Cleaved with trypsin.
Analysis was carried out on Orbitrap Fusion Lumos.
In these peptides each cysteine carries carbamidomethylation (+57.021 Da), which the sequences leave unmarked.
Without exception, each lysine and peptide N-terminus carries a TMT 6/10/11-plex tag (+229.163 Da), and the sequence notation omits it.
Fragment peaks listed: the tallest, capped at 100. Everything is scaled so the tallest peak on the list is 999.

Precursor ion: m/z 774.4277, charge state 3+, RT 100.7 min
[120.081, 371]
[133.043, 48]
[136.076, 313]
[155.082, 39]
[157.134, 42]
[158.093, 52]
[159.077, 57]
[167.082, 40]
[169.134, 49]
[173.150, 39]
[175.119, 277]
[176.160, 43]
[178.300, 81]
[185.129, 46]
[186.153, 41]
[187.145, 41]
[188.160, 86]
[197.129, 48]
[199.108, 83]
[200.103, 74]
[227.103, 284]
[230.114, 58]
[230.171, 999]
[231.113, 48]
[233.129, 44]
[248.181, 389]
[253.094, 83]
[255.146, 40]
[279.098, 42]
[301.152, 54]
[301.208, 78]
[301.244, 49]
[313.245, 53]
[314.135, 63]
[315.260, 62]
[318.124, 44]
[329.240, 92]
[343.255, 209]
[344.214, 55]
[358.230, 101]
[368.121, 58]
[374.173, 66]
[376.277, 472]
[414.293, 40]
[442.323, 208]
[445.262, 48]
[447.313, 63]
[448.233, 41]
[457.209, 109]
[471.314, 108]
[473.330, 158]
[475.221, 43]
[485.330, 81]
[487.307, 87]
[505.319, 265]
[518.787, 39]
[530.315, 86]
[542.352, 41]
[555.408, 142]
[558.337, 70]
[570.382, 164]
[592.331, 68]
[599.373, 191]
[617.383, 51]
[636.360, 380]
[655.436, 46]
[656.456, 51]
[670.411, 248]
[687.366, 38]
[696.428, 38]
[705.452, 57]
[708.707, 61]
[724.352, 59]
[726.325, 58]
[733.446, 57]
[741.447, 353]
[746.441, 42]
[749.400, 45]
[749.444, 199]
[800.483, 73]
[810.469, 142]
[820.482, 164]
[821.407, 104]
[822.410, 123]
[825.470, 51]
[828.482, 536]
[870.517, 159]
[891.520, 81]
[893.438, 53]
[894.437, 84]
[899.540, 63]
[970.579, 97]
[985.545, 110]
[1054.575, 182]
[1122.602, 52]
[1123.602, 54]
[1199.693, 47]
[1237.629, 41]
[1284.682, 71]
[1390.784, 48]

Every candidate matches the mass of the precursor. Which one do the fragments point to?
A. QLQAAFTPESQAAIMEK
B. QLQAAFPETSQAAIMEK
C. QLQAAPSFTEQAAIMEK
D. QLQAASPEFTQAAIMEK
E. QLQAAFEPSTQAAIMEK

Candidate D. The counts of b and y ions that match are 11 for A, 11 for B, 11 for C, 13 for D and 11 for E.

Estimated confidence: near certain, 99%
Peak annotations: {"376.277": "y1", "505.319": "y2", "636.360": "y3", "749.444": "y4", "820.482": "y5", "891.520": "y6", "358.230": "b1", "471.314": "b2", "599.373": "b3", "670.411": "b4", "741.447": "b5", "828.482": "b6", "1054.575": "b8", "487.307": "y2-H2O", "810.469": "b6-H2O", "1284.682": "b10-H2O", "800.483": "a6", "230.114": "int(AAS)", "301.152": "int(TQA)", "314.135": "int(SPE)", "374.173": "int(PEF)", "475.221": "int(PEFT)", "120.081": "imm. F", "230.171": "cleaved tag"}
Another precursor seems to contribute: IVITGDAALDHDQALAQAIR (3+), giving y1 175.119, b2 442.323, b3 555.408, y5 558.337, b4 656.456, y8 870.517, b7 899.540, b8 970.579, y9 985.545, y10 1122.602, y11 1237.629